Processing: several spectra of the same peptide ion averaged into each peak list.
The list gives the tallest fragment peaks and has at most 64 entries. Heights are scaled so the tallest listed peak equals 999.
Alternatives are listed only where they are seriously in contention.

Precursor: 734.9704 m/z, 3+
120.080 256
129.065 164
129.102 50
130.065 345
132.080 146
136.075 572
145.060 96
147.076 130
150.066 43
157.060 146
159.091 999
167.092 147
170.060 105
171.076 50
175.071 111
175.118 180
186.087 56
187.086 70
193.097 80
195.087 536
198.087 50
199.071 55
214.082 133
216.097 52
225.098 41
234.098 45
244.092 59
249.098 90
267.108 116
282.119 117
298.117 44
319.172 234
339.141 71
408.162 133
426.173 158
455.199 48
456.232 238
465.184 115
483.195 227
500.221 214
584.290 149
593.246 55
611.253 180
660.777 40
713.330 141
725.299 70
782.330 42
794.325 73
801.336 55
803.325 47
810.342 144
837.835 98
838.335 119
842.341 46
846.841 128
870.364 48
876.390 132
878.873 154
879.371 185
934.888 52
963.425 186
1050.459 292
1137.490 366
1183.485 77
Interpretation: GC(cam)TQHGSGSGHSSSYEQHGSR, 0.99
Mods: carbamidomethylation on C2 | Molecular formula: C85H127N33O35S | Monoisotopic mass: 2201.8893 Da | Share of listed intensity explained: 34% | Backbone bonds with an ion: 11 of 20 | Protein: Hornerin (HRNR, Q86YZ3) | Protein positions: 1413-1433 | Protein's organism: Homo sapiens | Residues the ladder does not order: G1-Q4, H5-G10, G19-S20
Labelled peaks:
136.075: imm. Y
175.118: y1
282.119: internal-HGS
319.172: y3
339.141: internal-HGSG
456.232: y4
465.184: b10^2
584.290: y5
713.330: y6
870.364: y17-NH3^2
876.390: y7
878.873: y17^2
879.371: y17^2+i
963.425: y8
1050.459: y9
1137.490: y10

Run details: Sample: Homo sapiens. For these spectra the fragmentation method was HCD.